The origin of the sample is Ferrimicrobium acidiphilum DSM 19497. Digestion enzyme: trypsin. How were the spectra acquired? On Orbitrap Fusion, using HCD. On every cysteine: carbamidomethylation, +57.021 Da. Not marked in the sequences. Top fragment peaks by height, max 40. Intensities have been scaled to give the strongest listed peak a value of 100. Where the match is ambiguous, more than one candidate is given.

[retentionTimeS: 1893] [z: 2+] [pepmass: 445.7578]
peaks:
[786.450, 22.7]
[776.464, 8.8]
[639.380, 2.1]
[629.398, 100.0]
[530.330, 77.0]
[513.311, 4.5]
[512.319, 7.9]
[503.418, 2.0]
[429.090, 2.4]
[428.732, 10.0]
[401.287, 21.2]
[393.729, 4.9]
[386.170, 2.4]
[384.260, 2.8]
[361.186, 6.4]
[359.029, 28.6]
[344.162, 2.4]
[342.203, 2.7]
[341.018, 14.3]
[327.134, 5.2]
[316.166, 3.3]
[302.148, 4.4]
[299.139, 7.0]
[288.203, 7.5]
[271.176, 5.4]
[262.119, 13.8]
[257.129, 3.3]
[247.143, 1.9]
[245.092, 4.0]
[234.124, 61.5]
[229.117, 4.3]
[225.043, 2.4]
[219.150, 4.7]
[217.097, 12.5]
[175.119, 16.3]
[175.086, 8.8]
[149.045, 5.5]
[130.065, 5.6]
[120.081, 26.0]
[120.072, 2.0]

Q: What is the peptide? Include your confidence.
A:
1. NFVEILR (confidence 0.99)

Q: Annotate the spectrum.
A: {"y1": 175.119, "y2": 288.203, "y3": 401.287, "y4": 530.330, "y5": 629.398, "y6": 776.464, "b2": 262.119, "b3": 361.186, "y2-NH3": 271.176, "y3-NH3": 384.260, "y4-H2O": 512.319, "b2-NH3": 245.092, "b3-NH3": 344.162, "a2": 234.124, "internal-FV-CO": 219.150, "internal-VE": 229.117, "internal-FV": 247.143, "internal-VEI": 342.203, "Imm-F": 120.081}

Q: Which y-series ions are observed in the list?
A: y1, y2, y3, y4, y5 and y6.

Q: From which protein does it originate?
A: Alkyl hydroperoxide reductase subunit C (FEAC_13370, A0A0D8FU90), residues 145 to 151.

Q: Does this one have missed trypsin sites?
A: It has none.

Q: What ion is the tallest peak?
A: The ion y5 accounts for m/z 629.398: the last 5 residues (VEILR), charge 1+.